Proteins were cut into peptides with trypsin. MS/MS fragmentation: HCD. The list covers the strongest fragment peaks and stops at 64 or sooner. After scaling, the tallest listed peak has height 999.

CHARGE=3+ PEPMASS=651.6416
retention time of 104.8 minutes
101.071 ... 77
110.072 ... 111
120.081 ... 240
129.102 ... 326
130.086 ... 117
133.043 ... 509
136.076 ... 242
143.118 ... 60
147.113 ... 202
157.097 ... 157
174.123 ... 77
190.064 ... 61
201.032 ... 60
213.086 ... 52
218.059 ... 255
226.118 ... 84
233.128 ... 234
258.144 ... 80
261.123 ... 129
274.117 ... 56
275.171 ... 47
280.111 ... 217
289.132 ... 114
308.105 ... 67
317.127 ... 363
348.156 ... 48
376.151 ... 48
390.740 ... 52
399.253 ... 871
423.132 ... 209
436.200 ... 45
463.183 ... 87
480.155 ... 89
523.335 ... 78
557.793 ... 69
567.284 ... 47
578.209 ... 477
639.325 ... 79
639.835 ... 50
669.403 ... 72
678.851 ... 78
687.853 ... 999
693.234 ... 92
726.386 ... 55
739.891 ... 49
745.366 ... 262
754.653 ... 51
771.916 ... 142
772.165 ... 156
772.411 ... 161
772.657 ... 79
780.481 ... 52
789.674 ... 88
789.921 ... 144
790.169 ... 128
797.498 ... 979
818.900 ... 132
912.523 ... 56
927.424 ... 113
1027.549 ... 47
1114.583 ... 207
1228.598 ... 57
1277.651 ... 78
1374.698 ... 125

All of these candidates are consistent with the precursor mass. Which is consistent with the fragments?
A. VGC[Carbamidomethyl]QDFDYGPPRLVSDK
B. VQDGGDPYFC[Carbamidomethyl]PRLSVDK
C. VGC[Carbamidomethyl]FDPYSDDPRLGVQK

Final answer: C, VGC[Carbamidomethyl]FDPYSDDPRLGVQK. Totals of matched b and y ions: 5 for A, 2 for B and 17 for C.

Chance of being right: 99%
Fragment matches: 101.071 imm Q; 120.081 imm F; 129.102 a2+; 130.086 y1-NH3+; 133.043 imm C(cam); 136.076 imm Y; 147.113 y1+; 157.097 b2+; 190.064 internal-GC[Carbamidomethyl]-CO; 213.086 internal-DP; 218.059 internal-GC[Carbamidomethyl]; 233.128 internal-PY-CO; 258.144 y2-NH3+; 261.123 internal-PY; 275.171 y2+; 280.111 internal-C[Carbamidomethyl]F-CO; 289.132 a3+; 308.105 internal-C[Carbamidomethyl]F; 317.127 b3+; 348.156 internal-PYS; 376.151 internal-DPY; 390.740 y7-NH3++; 399.253 y7++; 423.132 internal-C[Carbamidomethyl]FD; 463.183 internal-DPYS; 480.155 internal-GC[Carbamidomethyl]FD; 523.335 internal-PRLGV; 557.793 y10++; 578.209 internal-PYSDD; 639.325 y11++; 678.851 y12-H2O++; 687.853 y12++; 745.366 y13++; 797.498 y7+; 818.900 y14++; 912.523 y8+; 927.424 y16++; 1027.549 y9+; 1114.583 y10+; 1277.651 y11+; 1374.698 y12+